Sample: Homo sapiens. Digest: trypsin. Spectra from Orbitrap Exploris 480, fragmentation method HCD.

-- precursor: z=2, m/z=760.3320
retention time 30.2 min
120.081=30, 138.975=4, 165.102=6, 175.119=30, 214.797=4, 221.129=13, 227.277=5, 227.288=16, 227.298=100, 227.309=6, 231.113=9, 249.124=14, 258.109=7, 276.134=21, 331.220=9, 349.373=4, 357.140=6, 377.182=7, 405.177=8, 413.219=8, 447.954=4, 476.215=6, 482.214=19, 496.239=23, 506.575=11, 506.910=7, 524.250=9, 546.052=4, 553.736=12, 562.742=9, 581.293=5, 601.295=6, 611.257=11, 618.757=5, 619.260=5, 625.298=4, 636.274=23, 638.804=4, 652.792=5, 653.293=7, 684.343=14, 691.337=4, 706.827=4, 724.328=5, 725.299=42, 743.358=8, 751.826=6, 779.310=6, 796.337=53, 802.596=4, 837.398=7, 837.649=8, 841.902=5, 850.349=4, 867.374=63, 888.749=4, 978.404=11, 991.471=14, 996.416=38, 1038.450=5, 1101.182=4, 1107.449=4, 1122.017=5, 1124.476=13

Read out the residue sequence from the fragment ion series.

Charge 2+ and m/z 760.3320 put the neutral mass of the precursor at 1518.649 Da.

y ions in order from the C-terminus, measured from water plus a proton (19.018):
y1 175.119: +156.101 = R
y2 331.220: +156.101 = R
y3 482.214: +150.994 = C(+47.98)
y4 611.257: +129.043 = E
y5 725.299: +114.042 = N
y6 796.337: +71.038 = A
y7 867.374: +71.037 = A
y8 996.416: +129.042 = E
y9 1124.476: +128.060 = Q
Gap from the last y ion to MH+: 395.18 = a gap (residues unknown)

Reading the b ions from the N-terminus, with a proton (1.007) as the start:
b2 249.124: +248.117 = a mass that would fit F + T
b4 524.250: +275.126 = a mass that would fit F + Q, or K + M(+15.99)
b5 653.293: +129.043 = E
b6 724.328: +71.035 = A
b(n) 1038.450: +314.122 = a mass that would fit Q + W
From the end of the b ladder to the whole peptide (MH+, less water): 463.20 = a gap (residues unknown)

Joining the ladders at b 249.124 and y 1124.476: 147.06 = F

That gives [248.117 Da]FQEAANEC[Trioxidation]RR; these steps do not settle the rest.

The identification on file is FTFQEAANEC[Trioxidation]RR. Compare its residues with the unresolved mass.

248.117: FT, 248.116 by calculation
Its calculated mass is 1518.652 Da, and the precursor gives 1518.649.

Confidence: probable
Explained peaks: 867.374 -> y7, 796.337 -> y6, 725.299 -> y5, 996.416 -> y8, 175.119 -> y1, 120.081 -> immonium F, 636.274 -> y10 2+, 276.134 -> int(FQ), 482.214 -> y3, 249.124 -> b2, 221.129 -> a2, 1124.476 -> y9, 553.736 -> y9-H2O 2+, 611.257 -> y4, 978.404 -> y8-H2O, 331.220 -> y2, 562.742 -> y9 2+, 524.250 -> b4, 231.113 -> b2-H2O, 405.177 -> int(FQE), 653.293 -> b5, 258.109 -> int(QE), 377.182 -> int(TFQ), 779.310 -> y6-NH3, 751.826 -> parent-NH3 2+, 476.215 -> int(FQEA), 724.328 -> b6, 1038.450 -> b9, 625.298 -> a5, 850.349 -> y7-NH3, 1107.449 -> y9-NH3